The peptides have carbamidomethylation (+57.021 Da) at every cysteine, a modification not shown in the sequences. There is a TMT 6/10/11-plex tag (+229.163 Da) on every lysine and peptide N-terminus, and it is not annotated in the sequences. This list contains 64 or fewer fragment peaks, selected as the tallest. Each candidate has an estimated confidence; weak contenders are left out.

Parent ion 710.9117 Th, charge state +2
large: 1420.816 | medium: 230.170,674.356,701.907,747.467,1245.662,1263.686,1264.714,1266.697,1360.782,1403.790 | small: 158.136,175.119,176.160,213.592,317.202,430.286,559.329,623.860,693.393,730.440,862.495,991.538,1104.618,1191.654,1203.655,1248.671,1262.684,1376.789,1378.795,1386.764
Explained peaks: 175.119 y1 +R, 747.467 y4 +TKN, 862.495 y5 +D, 991.538 y6 +E, 1104.618 y7 +L, 317.202 b1 +S, 430.286 b2 +L, 559.329 b3 +E, 674.356 b4 +D, 623.860 b7^2 +TKN, 730.440 y4-17, 701.907 parent-18^2, 1420.816 parent, 230.170 whole tag
Proposed sequence: SLEDTKNR
Confidence: high, 99%
Also possible: none close
Modified residues: only the fixed ones | From protein: Keratin, type I cytoskeletal 9 (KRT9, P35527) | Position in protein: 397-404

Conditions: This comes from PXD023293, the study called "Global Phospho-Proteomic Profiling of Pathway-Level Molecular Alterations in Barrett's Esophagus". Sampled organism(s): Homo sapiens. Recorded for this sample: material: esophageal biopsy; multiplexed: Barrett's esophagus, paired adjacent normal and non-Barrett's control biopsies. Protease used: trypsin. Mass spectrometer: Q Exactive HF-X. Fragment peaks have been charge-reduced to 1+ wherever their charge could be determined.